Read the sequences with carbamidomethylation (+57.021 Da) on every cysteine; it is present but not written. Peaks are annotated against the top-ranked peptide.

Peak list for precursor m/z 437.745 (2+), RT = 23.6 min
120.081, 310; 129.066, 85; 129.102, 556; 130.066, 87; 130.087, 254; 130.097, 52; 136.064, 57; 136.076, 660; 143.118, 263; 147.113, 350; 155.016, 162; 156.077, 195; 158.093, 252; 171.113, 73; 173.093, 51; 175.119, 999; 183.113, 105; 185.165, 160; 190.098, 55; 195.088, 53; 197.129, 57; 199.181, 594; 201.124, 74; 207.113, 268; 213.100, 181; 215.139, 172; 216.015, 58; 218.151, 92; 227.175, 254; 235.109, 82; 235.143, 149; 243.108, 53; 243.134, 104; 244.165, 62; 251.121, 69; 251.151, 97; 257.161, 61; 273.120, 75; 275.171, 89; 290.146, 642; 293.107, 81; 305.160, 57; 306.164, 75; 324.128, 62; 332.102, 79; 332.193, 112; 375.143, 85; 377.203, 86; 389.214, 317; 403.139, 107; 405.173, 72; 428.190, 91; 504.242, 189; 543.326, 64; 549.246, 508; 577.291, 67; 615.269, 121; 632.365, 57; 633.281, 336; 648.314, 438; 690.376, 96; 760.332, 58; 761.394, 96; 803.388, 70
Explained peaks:
147.11 → y1 +K
218.15 → y2 +A
275.17 → y3 +G
332.19 → y4 +G
389.21 → y5 +G
549.25 → y6 +C
648.31 → y7 +V
761.39 → y8 +L
227.18 → b2 +LL
129.10 → y1-H2O
130.09 → y1-NH3
201.12 → y2-NH3
257.16 → y3-H2O
199.18 → a2
243.11 → internal-GGGA
332.10 → internal-CGGG
Assignment: LLVCGGGAK, probability 0.99
Modified residues: only the fixed ones
Matched intensity: 35%
Source protein: Anhydro-N-acetylmuramic acid kinase (anmK, B4EWL8)
Neutral mass: 873.475 Da
Probably co-isolated: AGIEVDDR, 2+, precursor 437.72. Ions: b2 129.07, y1 175.12, y2 290.15, y3 405.17, y4 504.24, y5 633.28, y7 803.39

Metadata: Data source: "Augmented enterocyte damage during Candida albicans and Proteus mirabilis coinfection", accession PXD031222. Organisms in this study: Candida albicans and Proteus mirabilis HI4320. Sample conditions: strain: HI4320; medium: KBM cell culture medium; treatment: none (unconditioned medium); time: 5 h. Digest: trypsin. MS instrument: Q Exactive HF.